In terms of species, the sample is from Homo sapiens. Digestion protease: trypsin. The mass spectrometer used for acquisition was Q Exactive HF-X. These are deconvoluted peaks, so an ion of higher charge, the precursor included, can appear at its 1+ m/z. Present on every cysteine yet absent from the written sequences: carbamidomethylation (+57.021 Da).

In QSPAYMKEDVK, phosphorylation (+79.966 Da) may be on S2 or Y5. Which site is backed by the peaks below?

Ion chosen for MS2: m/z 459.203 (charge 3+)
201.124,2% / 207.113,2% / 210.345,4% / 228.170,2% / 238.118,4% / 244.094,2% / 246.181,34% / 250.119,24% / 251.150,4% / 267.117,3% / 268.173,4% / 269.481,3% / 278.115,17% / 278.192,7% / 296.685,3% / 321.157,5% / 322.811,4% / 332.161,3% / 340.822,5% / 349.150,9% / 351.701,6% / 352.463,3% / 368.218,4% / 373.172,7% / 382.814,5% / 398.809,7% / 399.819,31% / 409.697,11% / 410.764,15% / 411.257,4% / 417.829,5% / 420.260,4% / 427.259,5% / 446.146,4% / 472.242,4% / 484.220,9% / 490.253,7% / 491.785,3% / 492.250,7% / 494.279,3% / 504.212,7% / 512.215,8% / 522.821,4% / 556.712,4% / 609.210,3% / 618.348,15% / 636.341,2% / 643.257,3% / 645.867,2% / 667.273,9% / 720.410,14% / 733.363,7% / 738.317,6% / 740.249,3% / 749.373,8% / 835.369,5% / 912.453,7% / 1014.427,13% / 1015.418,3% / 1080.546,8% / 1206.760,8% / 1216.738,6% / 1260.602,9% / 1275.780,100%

Judged by y8^2 at 492.250, y7 at 912.453 and y9 at 1080.546, the fit is to S2 and not to Y5. S2 bears the modification, and the peptide is QS[Phospho]PAYMKEDVK.

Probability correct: 0.99
Annotated peaks: 246.181 -> y2, 490.253 -> y4, 618.348 -> y5, 912.453 -> y7, 492.250 -> y8^2, 1080.546 -> y9, 228.170 -> y2-18, 472.242 -> y4-18, 446.146 -> b4-18, 609.210 -> b5-18, 740.249 -> b6-18, 556.712 -> b9-18^2